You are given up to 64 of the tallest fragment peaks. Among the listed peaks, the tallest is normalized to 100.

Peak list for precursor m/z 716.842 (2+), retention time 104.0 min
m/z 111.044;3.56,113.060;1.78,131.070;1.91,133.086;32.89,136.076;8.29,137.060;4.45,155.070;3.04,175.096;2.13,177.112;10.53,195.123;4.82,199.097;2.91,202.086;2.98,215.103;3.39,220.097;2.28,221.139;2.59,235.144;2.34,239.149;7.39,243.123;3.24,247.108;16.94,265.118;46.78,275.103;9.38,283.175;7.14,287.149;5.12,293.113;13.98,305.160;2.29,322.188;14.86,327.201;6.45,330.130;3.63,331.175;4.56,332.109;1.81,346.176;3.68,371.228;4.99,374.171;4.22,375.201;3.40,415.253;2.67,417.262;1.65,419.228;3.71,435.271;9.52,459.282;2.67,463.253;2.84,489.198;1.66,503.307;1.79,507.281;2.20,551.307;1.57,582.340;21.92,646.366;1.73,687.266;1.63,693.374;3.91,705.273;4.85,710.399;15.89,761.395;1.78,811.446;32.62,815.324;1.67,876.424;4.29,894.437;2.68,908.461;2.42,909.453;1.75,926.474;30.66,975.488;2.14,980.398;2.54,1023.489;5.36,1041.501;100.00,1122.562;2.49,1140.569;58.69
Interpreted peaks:
322.188 y2 +RF
435.271 y3 +L
582.340 y4 +F
710.399 y5 +Q
811.446 y6 +T
926.474 y7 +D
1041.501 y8 +D
1140.569 y9 +V
293.113 b2 +EY
305.160 y2-NH3
417.262 y3-H2O
693.374 y5-NH3
908.461 y7-H2O
909.453 y7-NH3
1023.489 y8-H2O
1122.562 y9-H2O
275.103 b2-H2O
374.171 b3-H2O
489.198 b4-H2O
705.273 b6-H2O
980.398 b8-H2O
265.118 a2
215.103 int. VD
330.130 int. VDD
332.109 int. DDT
136.076 Imm-Y
Top candidate: EYVDDTQFLRF
Certainty: high, 99%
Molecular formula: C66H93N15O21
Theoretical neutral mass: 1431.6670 Da
Bond coverage: 8 of 10
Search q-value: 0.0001
Protein's organism: Homo sapiens
Precursor neutral mass: 1431.669 Da
Residues whose order the peaks leave open: E1-Y2, R10-F11

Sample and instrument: Sample species: Homo sapiens. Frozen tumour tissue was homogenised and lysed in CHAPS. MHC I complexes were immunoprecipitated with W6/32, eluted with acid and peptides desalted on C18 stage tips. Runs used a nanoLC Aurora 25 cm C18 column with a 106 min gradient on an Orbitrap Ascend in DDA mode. Experimental condition: material: primary tumor tissue (sigmoid colon); clinical group: colon adenocarcinoma; extract: HLA class I peptides (W6/32 immunoprecipitation). No protease was used to prepare these peptides. MS instrument: Orbitrap Ascend.